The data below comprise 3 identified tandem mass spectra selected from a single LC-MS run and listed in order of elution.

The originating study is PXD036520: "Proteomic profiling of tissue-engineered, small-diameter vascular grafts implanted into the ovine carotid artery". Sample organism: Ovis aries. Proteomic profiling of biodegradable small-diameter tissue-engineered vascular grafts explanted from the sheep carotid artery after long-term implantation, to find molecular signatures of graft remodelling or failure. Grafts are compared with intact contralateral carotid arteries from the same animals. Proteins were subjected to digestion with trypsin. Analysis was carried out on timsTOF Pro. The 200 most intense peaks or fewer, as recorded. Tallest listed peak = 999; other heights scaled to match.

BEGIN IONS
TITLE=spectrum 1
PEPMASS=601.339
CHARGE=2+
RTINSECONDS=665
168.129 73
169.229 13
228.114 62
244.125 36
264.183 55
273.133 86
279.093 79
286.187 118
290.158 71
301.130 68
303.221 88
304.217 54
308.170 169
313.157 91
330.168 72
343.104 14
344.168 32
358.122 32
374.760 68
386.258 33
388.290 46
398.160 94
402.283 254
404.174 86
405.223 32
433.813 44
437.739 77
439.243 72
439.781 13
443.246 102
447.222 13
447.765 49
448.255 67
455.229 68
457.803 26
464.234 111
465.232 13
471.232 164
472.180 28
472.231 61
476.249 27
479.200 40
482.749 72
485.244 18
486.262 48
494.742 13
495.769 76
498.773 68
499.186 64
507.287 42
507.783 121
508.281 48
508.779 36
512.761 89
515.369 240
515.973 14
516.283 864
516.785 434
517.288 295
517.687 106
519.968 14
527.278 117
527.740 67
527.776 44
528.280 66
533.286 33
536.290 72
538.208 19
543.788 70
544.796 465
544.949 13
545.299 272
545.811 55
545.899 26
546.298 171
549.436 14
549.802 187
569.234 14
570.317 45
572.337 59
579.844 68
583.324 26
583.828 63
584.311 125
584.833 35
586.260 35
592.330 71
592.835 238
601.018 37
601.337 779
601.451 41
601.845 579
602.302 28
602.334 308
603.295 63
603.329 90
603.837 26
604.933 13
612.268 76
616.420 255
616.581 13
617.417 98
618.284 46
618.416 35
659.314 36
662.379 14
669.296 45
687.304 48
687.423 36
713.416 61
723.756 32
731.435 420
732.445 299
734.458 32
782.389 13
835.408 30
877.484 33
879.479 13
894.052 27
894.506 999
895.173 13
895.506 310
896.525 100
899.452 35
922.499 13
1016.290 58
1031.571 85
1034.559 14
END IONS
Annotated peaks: 402.283 -> y3 | 515.369 -> y4 | 616.420 -> y5 | 731.435 -> y6 | 894.506 -> y7 | 1031.571 -> y8 | 516.283 -> y8^2 | 544.796 -> y9^2 | 308.170 -> b3 | 471.232 -> b4 | 586.260 -> b5 | 687.304 -> b6 | 899.452 -> b8 | 286.187 -> y2-NH3 | 713.416 -> y6-H2O | 877.484 -> y7-NH3 | 439.243 -> y7-NH3^2 | 507.287 -> y8-H2O^2 | 536.290 -> y9-NH3^2 | 290.158 -> b3-H2O | 669.296 -> b6-H2O | 782.389 -> b7-H2O | 659.314 -> a6 | 592.330 -> precursor-H2O^2 | 592.835 -> precursor-NH3^2 | 601.337 -> precursor^2 | 273.133 -> int. HY-CO | 301.130 -> int. HY | 330.168 -> int. DTL | 472.231 -> b4 M+1 | 516.785 -> y8^2 M+1 | 517.288 -> y8^2 M+2 | 545.299 -> y9^2 M+1 | 895.506 -> y7 M+1
Candidate: LGHYDTLVKR
Conf.: very high, 99%
Next best: none
Molecular formula: C54H88N16O15
Share of listed intensity explained: 55%
Protein: Protein S100 (JEQ12_000892, A0A836D6Y9)
Protein positions: 22-31

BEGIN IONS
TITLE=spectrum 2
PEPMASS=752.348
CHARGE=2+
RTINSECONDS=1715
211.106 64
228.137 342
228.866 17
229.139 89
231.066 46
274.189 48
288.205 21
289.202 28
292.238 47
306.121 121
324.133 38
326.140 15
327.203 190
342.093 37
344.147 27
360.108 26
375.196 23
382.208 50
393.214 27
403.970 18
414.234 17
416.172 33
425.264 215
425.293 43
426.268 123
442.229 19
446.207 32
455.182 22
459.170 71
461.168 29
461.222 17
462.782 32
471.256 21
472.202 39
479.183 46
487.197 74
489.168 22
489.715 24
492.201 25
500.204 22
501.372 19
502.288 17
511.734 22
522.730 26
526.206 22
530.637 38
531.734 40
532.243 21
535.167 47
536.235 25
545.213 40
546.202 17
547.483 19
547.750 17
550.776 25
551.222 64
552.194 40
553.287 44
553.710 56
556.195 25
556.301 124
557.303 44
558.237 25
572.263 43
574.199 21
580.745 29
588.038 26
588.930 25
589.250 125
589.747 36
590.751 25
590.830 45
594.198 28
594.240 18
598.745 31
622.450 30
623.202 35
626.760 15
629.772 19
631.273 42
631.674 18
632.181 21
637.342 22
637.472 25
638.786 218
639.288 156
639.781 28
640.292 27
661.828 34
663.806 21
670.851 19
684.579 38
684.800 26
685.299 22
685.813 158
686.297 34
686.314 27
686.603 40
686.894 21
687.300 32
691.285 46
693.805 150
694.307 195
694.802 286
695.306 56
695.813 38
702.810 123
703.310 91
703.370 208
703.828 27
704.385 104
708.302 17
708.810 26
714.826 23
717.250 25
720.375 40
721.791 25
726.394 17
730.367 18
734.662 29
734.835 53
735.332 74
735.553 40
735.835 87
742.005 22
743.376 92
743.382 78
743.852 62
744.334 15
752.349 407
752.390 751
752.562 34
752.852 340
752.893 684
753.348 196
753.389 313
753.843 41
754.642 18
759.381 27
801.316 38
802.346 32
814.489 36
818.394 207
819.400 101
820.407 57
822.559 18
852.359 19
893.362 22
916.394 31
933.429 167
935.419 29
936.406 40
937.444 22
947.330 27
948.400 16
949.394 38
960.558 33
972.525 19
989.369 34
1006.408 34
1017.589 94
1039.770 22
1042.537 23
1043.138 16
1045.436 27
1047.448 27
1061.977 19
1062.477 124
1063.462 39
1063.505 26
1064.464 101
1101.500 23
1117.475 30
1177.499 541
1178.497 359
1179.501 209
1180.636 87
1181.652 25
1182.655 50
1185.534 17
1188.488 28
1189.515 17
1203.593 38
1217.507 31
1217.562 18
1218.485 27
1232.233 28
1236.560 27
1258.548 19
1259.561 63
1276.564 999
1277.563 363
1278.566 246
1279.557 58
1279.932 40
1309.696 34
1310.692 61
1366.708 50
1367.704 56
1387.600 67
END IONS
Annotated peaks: 288.205 -> y2 | 425.264 -> y3 | 556.301 -> y4 | 703.370 -> y5 | 818.394 -> y6 | 933.429 -> y7 | 1062.477 -> y8 | 531.734 -> y8^2 | 1177.499 -> y9 | 589.250 -> y9^2 | 1276.564 -> y10 | 638.786 -> y10^2 | 702.810 -> y11^2 | 228.137 -> b2 | 327.203 -> b3 | 442.229 -> b4 | 686.297 -> b6 | 801.316 -> b7 | 948.400 -> b8 | 916.394 -> y7-NH3 | 1045.436 -> y8-NH3 | 522.730 -> y8-H2O^2 | 580.745 -> y9-NH3^2 | 1258.548 -> y10-H2O | 1259.561 -> y10-NH3 | 629.772 -> y10-H2O^2 | 1387.600 -> y11-NH3 | 693.805 -> y11-H2O^2 | 694.307 -> y11-NH3^2 | 211.106 -> b2-NH3 | 414.234 -> a4 | 752.349 -> precursor^2 | 344.147 -> int. VDE | 416.172 -> int. FMH | 459.170 -> int. VDED | 472.202 -> int. QVDE | 229.139 -> b2 M+1 | 426.268 -> y3 M+1 | 557.303 -> y4 M+1 | 589.747 -> y9^2 M+1 | 639.288 -> y10^2 M+1 | 703.310 -> y11^2 M+1 | 752.852 -> precursor^2 M+1 | 753.348 -> precursor^2 M+2 | 753.843 -> precursor^2 M+3 | 819.400 -> y6 M+1 | 820.407 -> y6 M+2 | 1178.497 -> y9 M+1 | 1179.501 -> y9 M+2 | 1277.563 -> y10 M+1 | 1278.566 -> y10 M+2
Candidate: VQVDEDDFMHIR
Conf.: very high, 99%
Next best: none
Molecular formula: C64H98N18O22S
Share of listed intensity explained: 51%
Protein: Cystatin domain-containing protein (JEQ12_001867, A0A836D7V5)
Protein positions: 60-71
Probable second peptide in the scan: HGEYGFQNALIVR (2+), giving 274.189 -> y2 | 324.133 -> b3 | 487.197 -> b4 | 691.285 -> b6 | 960.558 -> y8 | 1017.589 -> y9 | 1309.696 -> y11 | 1366.708 -> y12

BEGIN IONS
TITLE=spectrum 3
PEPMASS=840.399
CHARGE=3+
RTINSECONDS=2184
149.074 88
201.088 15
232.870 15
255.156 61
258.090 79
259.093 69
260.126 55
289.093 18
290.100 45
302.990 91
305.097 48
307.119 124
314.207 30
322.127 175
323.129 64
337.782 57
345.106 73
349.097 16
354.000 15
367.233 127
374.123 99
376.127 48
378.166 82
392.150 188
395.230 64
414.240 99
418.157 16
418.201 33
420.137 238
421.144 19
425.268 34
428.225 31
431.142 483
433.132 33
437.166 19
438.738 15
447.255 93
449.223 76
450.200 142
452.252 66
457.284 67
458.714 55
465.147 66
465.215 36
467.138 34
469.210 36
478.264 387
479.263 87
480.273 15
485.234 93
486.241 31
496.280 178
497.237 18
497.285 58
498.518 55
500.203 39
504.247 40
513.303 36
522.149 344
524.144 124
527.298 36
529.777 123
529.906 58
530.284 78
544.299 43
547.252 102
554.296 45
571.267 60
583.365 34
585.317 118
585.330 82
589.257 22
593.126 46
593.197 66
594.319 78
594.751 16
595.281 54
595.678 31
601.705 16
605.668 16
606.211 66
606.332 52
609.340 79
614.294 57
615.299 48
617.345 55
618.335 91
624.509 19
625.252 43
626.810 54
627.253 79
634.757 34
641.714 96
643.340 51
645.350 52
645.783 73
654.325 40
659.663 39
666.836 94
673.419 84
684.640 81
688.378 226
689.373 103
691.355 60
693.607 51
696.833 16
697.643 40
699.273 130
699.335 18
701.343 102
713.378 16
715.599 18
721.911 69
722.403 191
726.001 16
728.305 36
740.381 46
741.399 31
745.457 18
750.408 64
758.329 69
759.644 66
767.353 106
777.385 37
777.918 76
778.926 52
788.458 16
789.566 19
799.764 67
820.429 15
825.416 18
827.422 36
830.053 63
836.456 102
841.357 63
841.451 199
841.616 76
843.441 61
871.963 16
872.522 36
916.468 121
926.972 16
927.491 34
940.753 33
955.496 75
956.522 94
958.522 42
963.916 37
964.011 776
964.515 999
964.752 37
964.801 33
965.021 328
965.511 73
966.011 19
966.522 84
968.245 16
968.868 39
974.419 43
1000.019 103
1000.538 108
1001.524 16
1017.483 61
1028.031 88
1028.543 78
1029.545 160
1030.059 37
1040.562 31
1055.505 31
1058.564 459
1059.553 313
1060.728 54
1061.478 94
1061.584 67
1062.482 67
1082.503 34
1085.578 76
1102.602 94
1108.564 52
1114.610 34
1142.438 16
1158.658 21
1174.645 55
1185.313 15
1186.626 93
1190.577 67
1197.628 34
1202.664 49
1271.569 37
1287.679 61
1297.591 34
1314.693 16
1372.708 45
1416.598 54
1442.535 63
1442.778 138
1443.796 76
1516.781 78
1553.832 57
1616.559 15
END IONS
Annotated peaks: 673.419 -> y6 | 872.522 -> y8 | 1102.602 -> y10 | 1442.778 -> y14 | 836.456 -> y16^2 | 871.963 -> y17^2 | 964.011 -> y19^2 | 1028.031 -> y21^2 | 305.097 -> b2 | 522.149 -> b4 | 593.197 -> b5 | 956.522 -> y9-NH3 | 1085.578 -> y10-NH3 | 713.378 -> y14-NH3^2 | 1553.832 -> y15-NH3 | 955.496 -> y19-NH3^2 | 964.515 -> y19^2 M+1 | 965.021 -> y19^2 M+2
Candidate: (ac)-MMC(cam)GAPSATQPATAETQAIADKVK
Conf.: high, 90%
Next best: none
Molecular formula: C104H175N29O37S3
Share of listed intensity explained: 22%
Protein: Cystatin-B (CSTB, Q10994)
Protein positions: 1-24